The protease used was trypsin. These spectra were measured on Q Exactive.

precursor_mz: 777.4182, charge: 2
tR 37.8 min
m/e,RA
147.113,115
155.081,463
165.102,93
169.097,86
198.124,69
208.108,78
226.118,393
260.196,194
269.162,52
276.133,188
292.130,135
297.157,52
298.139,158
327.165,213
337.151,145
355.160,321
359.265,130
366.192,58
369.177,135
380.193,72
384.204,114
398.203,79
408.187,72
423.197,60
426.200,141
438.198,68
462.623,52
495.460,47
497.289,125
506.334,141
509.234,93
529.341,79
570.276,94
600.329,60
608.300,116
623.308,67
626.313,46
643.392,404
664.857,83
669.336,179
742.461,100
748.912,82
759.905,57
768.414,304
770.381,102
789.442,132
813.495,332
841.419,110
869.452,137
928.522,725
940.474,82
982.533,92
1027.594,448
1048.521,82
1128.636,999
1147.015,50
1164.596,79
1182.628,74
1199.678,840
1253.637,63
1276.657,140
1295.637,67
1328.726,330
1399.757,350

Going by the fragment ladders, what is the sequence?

Precursor record: m/z 777.4182 | charge 2+ | neutral mass 1552.822 Da.

y ions: C-terminus first, starting mass water plus a proton (19.018):
y1 147.113: +128.095 = K
y2 260.196: +113.083 = L/I
y3 359.265: +99.069 = V
y4 506.334: +147.069 = F
y5 643.392: +137.058 = H
y6 742.461: +99.069 = V
y7 813.495: +71.034 = A
y8 928.522: +115.027 = D
y9 1027.594: +99.072 = V
y10 1128.636: +101.042 = T
y11 1199.678: +71.042 = A
y12 1328.726: +129.048 = E
y13 1399.757: +71.031 = A
MH+ - last y ion: 154.07 = a gap consistent with G + P

With a proton (1.007) as the starting point, the b ladder from the N-terminus reads:
b2 155.081: +154.074 = a gap consistent with G + P
b3 226.118: +71.037 = A
b4 355.160: +129.042 = E
b5 426.200: +71.040 = A
b7 626.313: +200.113 = a gap consistent with L/I + S, or T + V

The steps fix <gap 154.074>AEATVDAVHFVLK, where a mass stands for residues that they leave open. Read L as L or I.

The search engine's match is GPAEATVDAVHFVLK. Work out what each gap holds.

Gap 154.074 -> GP (154.074)
The peptide's calculated mass is 1552.825 Da.

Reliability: 0.99
Annotated peaks: y1 147.113; b2 155.081; int PA 169.097; a3 198.124; b3-H2O 208.108; b3 226.118; y2 260.196; int PAE 298.139; a4 327.165; b4-H2O 337.151; b4 355.160; y3 359.265; int PAEA 369.177; int VHF 384.204; a5 398.203; b5-H2O 408.187; int DAVH 423.197; b5 426.200; int HFVL 497.289; y4 506.334; b6-H2O 509.234; b7-H2O 608.300; b7 626.313; y5 643.392; y12(2+) 664.857; y6 742.461; y14(2+) 748.912; prec-H2O(2+) 768.414; y7 813.495; y8 928.522; y9 1027.594; y10 1128.636; y11 1199.678; y12 1328.726; y13 1399.757